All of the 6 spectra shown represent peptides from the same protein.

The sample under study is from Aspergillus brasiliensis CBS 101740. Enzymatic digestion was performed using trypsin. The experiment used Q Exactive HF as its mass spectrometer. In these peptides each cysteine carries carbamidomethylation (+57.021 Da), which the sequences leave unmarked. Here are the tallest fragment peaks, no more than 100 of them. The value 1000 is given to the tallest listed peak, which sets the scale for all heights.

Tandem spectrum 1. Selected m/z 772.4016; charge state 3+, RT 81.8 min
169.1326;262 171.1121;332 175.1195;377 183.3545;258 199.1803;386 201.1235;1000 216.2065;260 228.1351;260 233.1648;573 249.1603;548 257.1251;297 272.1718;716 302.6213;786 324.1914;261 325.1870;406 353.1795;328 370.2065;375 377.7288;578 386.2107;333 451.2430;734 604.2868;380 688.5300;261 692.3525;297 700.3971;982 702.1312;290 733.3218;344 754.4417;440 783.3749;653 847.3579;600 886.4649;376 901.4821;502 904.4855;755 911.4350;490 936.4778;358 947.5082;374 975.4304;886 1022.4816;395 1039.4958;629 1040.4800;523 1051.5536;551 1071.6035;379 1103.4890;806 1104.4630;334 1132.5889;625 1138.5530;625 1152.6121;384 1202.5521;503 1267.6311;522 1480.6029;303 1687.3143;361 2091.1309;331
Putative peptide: QGALISLAM(ox)VLVQQNEAM(ox)NPR - firm
Fragment assignments: 175.1195 (y1); 257.1251 (b3); 272.1718 (y2); 353.1795 (b4-NH3); 370.2065 (b4); 386.2107 (y3); 604.2868 (y5); 733.3218 (y6); 754.4417 (b8); 783.3749 (y7-CH4SO); 847.3579 (y7); 901.4821 (b9); 911.4350 (y8-CH4SO); 975.4304 (y8); 1039.4958 (y9-CH4SO); 1103.4890 (y9); 1138.5530 (y10-CH4SO); 1202.5521 (y10)

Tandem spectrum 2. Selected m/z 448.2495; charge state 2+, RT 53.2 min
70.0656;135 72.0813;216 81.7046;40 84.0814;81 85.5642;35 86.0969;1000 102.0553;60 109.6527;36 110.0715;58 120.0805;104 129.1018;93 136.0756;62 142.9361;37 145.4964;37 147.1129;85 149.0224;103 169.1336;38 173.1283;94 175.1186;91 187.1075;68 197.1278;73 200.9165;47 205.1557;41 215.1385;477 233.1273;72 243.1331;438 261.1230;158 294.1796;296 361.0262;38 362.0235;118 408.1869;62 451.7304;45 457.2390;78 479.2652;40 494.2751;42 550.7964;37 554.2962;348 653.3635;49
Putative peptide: LEVPYFK - firm
Fragment assignments: 70.0656 (immonium P); 72.0813 (immonium V); 84.0814 (immonium K-NH3); 86.0969 (immonium L/I); 102.0553 (immonium E); 120.0805 (immonium F); 129.1018 (y1-H2O); 136.0756 (immonium Y); 147.1129 (y1); 169.1336 (VP-CO internal); 197.1278 (VP internal); 215.1385 (a2); 233.1273 (PY-CO internal); 243.1331 (b2); 261.1230 (PY internal); 294.1796 (y2); 457.2390 (y3); 554.2962 (y4); 653.3635 (y5)

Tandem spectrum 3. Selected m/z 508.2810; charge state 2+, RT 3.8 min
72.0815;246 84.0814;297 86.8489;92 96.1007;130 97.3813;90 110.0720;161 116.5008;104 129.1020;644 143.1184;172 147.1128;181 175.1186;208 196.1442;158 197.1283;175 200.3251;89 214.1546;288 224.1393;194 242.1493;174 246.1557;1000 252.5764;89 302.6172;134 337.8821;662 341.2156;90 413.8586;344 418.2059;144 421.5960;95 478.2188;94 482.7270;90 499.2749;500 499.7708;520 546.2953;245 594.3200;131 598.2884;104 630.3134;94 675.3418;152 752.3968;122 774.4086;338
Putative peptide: QLVEKGDAR - firm
Fragment assignments: 72.0815 (immonium V); 84.0814 (immonium K-NH3); 175.1186 (y1); 214.1546 (a2); 224.1393 (b2-H2O); 242.1493 (b2); 246.1557 (y2); 341.2156 (b3); 418.2059 (y4); 499.2749 (precursor-H2O++); 499.7708 (precursor-NH3++); 546.2953 (y5); 675.3418 (y6); 752.3968 (b7-H2O); 774.4086 (y7)

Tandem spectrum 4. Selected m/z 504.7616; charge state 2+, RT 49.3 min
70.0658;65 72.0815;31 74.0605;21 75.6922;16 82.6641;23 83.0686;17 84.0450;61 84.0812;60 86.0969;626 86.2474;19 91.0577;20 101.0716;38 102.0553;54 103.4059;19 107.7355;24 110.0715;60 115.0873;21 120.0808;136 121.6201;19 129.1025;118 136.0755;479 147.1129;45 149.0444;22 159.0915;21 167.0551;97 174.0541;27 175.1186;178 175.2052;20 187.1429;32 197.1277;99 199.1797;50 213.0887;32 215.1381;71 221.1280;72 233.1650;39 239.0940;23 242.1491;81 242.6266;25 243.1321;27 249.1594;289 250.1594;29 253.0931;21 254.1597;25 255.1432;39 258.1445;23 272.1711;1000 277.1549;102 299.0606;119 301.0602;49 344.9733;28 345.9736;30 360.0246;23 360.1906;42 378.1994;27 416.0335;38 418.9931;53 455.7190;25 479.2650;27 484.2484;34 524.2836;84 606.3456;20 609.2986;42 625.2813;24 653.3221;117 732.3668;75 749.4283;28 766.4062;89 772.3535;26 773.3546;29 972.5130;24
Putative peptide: YLTFPDPR - good
Fragment assignments: 70.0658 (immonium P); 74.0605 (immonium T); 86.0969 (immonium L/I); 120.0808 (immonium F); 136.0755 (immonium Y); 175.1186 (y1); 187.1429 (LT-CO internal); 197.1277 (LT-H2O internal); 213.0887 (PD internal); 215.1381 (LT internal); 242.6266 (y4++); 249.1594 (a2); 254.1597 (y2-H2O); 255.1432 (y2-NH3); 272.1711 (y2); 277.1549 (b2); 360.1906 (b3-H2O); 378.1994 (b3); 484.2484 (y4); 732.3668 (y6)

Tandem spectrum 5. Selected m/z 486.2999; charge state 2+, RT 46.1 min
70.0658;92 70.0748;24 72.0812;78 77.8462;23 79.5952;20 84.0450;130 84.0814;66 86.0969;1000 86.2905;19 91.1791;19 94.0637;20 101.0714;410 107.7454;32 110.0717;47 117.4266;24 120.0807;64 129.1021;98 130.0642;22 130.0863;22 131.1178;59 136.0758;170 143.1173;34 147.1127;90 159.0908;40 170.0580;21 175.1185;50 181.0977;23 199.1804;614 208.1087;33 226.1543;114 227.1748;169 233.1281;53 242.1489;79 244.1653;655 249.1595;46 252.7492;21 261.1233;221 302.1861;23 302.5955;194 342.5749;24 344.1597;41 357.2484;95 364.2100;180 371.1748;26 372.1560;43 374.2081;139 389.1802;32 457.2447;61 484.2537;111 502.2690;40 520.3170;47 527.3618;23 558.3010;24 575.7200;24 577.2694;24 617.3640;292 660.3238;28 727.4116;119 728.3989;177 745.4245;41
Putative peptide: LLQPYLPK - firm
Fragment assignments: 70.0658 (immonium P); 84.0450 (immonium Q-NH3); 84.0814 (immonium K-NH3); 86.0969 (immonium L/I); 101.0714 (immonium Q); 129.1021 (y1-H2O); 130.0863 (y1-NH3); 136.0758 (immonium Y); 147.1127 (y1); 199.1804 (a2); 226.1543 (y2-H2O); 227.1748 (b2); 233.1281 (PY-CO internal); 242.1489 (LQ internal); 244.1653 (y2); 261.1233 (PY internal); 357.2484 (y3); 374.2081 (PYL internal); 389.1802 (QPY internal); 502.2690 (LQPY internal); 520.3170 (y4); 617.3640 (y5); 728.3989 (y6-NH3); 745.4245 (y6)

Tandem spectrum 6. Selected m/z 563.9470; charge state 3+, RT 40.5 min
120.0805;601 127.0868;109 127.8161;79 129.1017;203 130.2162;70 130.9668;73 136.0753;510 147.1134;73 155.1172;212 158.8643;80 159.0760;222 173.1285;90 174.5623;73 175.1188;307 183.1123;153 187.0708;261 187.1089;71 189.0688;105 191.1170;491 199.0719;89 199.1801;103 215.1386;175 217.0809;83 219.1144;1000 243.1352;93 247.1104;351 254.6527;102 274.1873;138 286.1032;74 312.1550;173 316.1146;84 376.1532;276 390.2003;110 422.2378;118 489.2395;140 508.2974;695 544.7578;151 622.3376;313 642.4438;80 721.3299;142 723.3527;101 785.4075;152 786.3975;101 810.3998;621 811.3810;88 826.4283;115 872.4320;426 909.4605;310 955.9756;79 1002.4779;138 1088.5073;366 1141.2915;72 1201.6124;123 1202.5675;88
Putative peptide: M(ox)VELLSESYNPHVR - firm
Fragment assignments: 136.0753 (immonium Y); 175.1188 (y1); 183.1123 (b2-CH4SO); 199.0719 (SE-H2O internal); 215.1386 (EL-CO internal); 217.0809 (SE internal); 219.1144 (a2); 243.1352 (EL internal); 247.1104 (b2); 254.6527 (y4++); 274.1873 (y2); 312.1550 (b3-CH4SO); 376.1532 (b3); 489.2395 (b4); 508.2974 (y4); 544.7578 (y9++); 622.3376 (y5); 785.4075 (y6); 872.4320 (y7); 1088.5073 (y9)

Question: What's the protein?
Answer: 26S proteasome regulatory subunit RPN2 (ASPBRDRAFT_605661, A0A1L9UHK3).

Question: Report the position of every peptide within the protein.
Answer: QLVEKGDAR (315-323), LLQPYLPK (504-511), MVELLSESYNPHVR (729-742), QGALISLAMVLVQQNEAMNPR (778-798), LEVPYFK (888-894), YLTFPDPR (1017-1024).

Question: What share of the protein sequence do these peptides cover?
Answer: Sequence coverage is 6% (67 of 1156 residues).